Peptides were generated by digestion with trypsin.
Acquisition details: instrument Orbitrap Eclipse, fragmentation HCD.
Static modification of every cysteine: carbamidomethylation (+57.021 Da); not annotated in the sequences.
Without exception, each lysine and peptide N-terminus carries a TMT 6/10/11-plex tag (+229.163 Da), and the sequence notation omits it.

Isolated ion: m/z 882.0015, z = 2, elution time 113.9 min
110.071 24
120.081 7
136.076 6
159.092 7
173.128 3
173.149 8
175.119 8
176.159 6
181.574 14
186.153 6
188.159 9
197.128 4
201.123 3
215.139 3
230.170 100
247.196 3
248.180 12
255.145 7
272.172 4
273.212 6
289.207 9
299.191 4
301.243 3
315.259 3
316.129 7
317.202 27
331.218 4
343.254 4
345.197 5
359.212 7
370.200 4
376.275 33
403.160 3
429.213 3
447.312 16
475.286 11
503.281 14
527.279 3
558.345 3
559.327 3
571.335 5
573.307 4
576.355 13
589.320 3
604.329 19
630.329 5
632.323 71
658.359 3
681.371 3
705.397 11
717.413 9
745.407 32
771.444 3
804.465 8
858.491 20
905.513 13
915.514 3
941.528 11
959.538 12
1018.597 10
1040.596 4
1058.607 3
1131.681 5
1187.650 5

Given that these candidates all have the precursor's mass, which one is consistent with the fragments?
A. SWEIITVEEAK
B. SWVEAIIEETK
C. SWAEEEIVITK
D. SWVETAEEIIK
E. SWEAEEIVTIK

Final answer: A, SWEIITVEEAK. Looking at matched b and y ions, we get 16 for A, 4 for B, 3 for C, 3 for D and 5 for E.

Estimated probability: 99%
What each peak is: immonium W = 159.09, TV-28 internal = 173.13, IT-18 internal = 197.13, TV internal = 201.12, IT internal = 215.14, whole tag = 230.17, a1 = 289.21, WE internal = 316.13, b1 = 317.20, y1 = 376.28, WEI internal = 429.21, y2 = 447.31, a2 = 475.29, b2 = 503.28, y3-18 = 558.35, y3-17 = 559.33, y3 = 576.36, a3 = 604.33, b3 = 632.32, y4 = 705.40, a4 = 717.41, b4 = 745.41, y5 = 804.47, b5 = 858.49, y6 = 905.51, b6-18 = 941.53, b6 = 959.54, y7 = 1018.60, b7-18 = 1040.60, b7 = 1058.61, y8 = 1131.68, b8 = 1187.65